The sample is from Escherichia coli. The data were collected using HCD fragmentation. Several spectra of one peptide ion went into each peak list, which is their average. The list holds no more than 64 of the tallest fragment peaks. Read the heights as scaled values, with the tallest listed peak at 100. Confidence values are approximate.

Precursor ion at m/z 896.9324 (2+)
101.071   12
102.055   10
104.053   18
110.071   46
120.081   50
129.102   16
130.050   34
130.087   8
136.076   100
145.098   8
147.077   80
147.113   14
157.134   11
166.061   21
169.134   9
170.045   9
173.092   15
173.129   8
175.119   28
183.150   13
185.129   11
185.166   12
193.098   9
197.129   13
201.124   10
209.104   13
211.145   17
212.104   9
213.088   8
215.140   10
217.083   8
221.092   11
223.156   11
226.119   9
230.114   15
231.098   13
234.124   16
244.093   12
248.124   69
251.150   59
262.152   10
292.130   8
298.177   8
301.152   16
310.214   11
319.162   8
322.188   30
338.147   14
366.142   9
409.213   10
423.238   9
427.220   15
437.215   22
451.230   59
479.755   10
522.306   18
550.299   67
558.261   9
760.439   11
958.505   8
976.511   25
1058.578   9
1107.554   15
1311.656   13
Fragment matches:
m/z 147.077: y1
m/z 248.124: y2
m/z 319.162: y3
m/z 251.150: b2
m/z 322.188: b3
m/z 451.230: b4
m/z 550.299: b5
m/z 760.439: b7
m/z 976.511: b9
m/z 1107.554: b10
m/z 130.050: y1-17
m/z 230.114: y2-18
m/z 231.098: y2-17
m/z 301.152: y3-18
m/z 958.505: b9-18
m/z 479.755: b9-18^2
m/z 223.156: a2
m/z 423.238: a4
m/z 522.306: a5
m/z 145.098: internal AT-28
m/z 169.134: internal VP-28
m/z 173.092: internal AT
m/z 173.129: internal LS-28
m/z 183.150: internal PL-28
m/z 193.098: internal GY-28
m/z 197.129: internal VP
m/z 201.124: internal LS
m/z 209.104: internal HA
m/z 211.145: internal PL
m/z 217.083: internal SE
m/z 221.092: internal GY
m/z 292.130: internal GYA
m/z 298.177: internal PLS
m/z 310.214: internal VPL
m/z 338.147: internal HAE
m/z 427.220: internal PLSE
m/z 437.215: internal HAEV
m/z 558.261: internal PLSEM
m/z 101.071: imm Q
m/z 102.055: imm E
m/z 104.053: imm M
m/z 110.071: imm H
m/z 120.081: imm F
m/z 136.076: imm Y
Proposed sequence: IHAEVPLSEMFGYATQ
How sure: near certain, 99%
Elemental formula: C81H121N19O25S
Calculated monoisotopic mass: 1791.8502 Da
From protein: Elongation factor G (fusA, P0A6M8)
Location: 654-669
Residues the ladder does not order: I1-H2, P6-L7, S8-E9, F11-Y13